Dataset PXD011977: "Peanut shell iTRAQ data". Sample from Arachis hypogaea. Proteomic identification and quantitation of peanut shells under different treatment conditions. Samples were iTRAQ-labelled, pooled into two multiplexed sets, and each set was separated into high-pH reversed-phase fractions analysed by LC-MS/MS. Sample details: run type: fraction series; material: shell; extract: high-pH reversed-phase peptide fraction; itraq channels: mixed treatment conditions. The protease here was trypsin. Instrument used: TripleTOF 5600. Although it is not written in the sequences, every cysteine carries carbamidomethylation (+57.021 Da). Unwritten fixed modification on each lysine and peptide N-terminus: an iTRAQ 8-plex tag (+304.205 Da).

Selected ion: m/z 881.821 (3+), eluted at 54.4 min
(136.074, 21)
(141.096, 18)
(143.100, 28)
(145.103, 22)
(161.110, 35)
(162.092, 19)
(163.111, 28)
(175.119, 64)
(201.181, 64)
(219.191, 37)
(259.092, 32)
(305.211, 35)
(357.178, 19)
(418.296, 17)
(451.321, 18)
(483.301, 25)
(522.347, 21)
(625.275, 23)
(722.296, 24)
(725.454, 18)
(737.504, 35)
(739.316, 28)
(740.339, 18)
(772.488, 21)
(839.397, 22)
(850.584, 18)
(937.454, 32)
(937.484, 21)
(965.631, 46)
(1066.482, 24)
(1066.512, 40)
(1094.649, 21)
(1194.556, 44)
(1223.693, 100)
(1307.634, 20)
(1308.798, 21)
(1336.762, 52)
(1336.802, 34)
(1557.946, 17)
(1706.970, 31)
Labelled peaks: 175.119 y1, 625.275 y5, 739.316 y6, 937.454 y8, 1066.512 y9, 1194.556 y10, 1307.634 y11, 737.504 b1, 850.584 b2, 965.631 b3, 1094.649 b4, 1223.693 b5, 1336.802 b6, 725.454 b7(2+), 1706.970 b9, 722.296 y6-NH3, 1308.798 a6, 259.092 internal-EE, 357.178 internal-QEV, 305.211 whole tag
Call: KIDEEILQEVVNMGFDR
Match probability: 0.50
Other candidates: KIDEELLQEVVNMGFDR, probability 0.50
I/L variants: identical fragment masses.
Observed mass: 2642.441 Da